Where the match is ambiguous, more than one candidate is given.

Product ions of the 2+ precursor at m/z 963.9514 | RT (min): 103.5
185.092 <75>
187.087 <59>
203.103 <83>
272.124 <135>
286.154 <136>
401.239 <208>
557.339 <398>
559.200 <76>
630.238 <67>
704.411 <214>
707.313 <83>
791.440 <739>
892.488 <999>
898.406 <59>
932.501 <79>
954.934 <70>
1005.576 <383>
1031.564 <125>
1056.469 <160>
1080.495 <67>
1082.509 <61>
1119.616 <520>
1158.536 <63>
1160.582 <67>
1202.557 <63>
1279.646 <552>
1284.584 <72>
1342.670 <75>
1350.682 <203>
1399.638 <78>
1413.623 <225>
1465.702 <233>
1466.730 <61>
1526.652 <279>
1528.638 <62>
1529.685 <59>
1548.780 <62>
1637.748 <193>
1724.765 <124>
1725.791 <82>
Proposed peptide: TTSGDDAC(cam)NLTSFRPATL
Conf.: near certain
PTMs: carbamidomethylation on C8 | Molecular formula: C79H127N23O31S | Explained intensity: 75% | Backbone bonds with an ion: 13 of 17 | Source protein: Dedicator of cytokinesis protein 7 (DOCK7, Q96N67) | Residues: 450-467 | Neutral mass: 1925.888 Da
Annotation: [(185.092, "b2-H2O"), (203.103, "b2"), (272.124, "b3-H2O"), (401.239, "y4"), (557.339, "y5"), (559.200, "b6-H2O"), (630.238, "b7-H2O"), (704.411, "y6"), (791.440, "y7"), (892.488, "y8"), (898.406, "b17++"), (954.934, "prec-H2O++"), (1005.576, "y9"), (1119.616, "y10"), (1279.646, "y11"), (1350.682, "y12"), (1465.702, "y13"), (1526.652, "b14"), (1637.748, "y15")]

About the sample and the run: Sample origin: Homo sapiens. The sample: run type: fraction series; material: cell lysate tryptic digest; method: 2D SCX-RP UHPLC-MS/MS, long gradients; fraction: SCX 10 mM salt step. Fragmentation was done with HCD.